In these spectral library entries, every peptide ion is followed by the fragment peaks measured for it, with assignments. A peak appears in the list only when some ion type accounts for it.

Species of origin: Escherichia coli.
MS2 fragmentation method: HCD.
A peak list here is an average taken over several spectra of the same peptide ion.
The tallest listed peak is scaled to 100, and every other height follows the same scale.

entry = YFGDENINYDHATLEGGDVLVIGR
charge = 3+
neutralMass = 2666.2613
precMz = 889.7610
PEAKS
110.072  9 = immonium H
120.081  51 = immonium F
136.076  86 = immonium Y
175.119  13 = y1
232.140  12 = y2
283.144  100 = a2
311.139  21 = b2
320.124  6 = int. FGD
345.225  13 = y3
368.160  6 = b3
444.293  10 = y4
483.187  5 = b4
557.377  11 = y5
656.446  16 = y6
718.896  7 = y14 2+
828.499  8 = y8
857.940  6 = y16 2+
885.517  35 = y9
906.457  7 = y17-NH3 2+
914.962  20 = y17 2+
971.511  11 = y18 2+
1014.560  28 = y10
1028.526  13 = y19 2+
1084.543  7 = y20-NH3 2+
1093.049  11 = y20 2+
1127.643  17 = y11
1150.562  10 = y21 2+
1170.076  10 = y22-H2O 2+
1170.565  15 = y22-NH3 2+
1179.080  57 = y22 2+
1228.692  25 = y12
1252.607  11 = y23 2+
1299.733  19 = y13
1436.783  11 = y14
1551.812  9 = y15
Chance of being right: 0.99

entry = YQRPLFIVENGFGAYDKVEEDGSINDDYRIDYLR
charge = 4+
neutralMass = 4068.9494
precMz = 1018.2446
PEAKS
448.231  28 = b3
451.267  63 = y3
499.775  100 = y7 2+
557.289  29 = y8 2+
659.355  24 = b11 2+
734.023  27 = y18 3+
800.393  78 = y13 2+
805.434  36 = b6
857.906  23 = y14 2+
869.411  23 = y22 3+
918.514  49 = b7
919.532  24 = b7 isotope
922.429  31 = y15 2+
937.440  27 = y24 3+
986.953  82 = y16 2+
998.535  22 = y7
1013.991  57 = parent-NH3 4+
1014.240  94 = parent-NH3 4+ isotope
1014.491  96 = parent-NH3 4+ 2nd isotope
1036.483  79 = y17 2+
1049.537  23 = b18 2+
1100.533  40 = y18 2+
1146.633  40 = b9
1158.049  40 = y19 2+
1239.581  40 = y20 2+
1260.664  20 = b10
1303.607  53 = y22 2+
1317.694  25 = b11
1405.659  20 = y24 2+
Chance of being right: 0.99

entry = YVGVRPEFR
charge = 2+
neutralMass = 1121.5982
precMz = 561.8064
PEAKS
120.081  12 = immonium F
136.076  100 = immonium Y
158.092  10 = y1-NH3
175.119  58 = y1
235.144  84 = a2
263.139  18 = b2
320.160  14 = b3
322.188  94 = y2
548.283  30 = y4
553.296  11 = parent-NH3 2+
575.331  13 = b5
687.356  11 = y5-NH3
773.431  22 = a7
801.427  65 = b7
843.448  70 = y7-NH3
920.500  9 = a8
948.498  9 = b8
Chance of being right: 0.99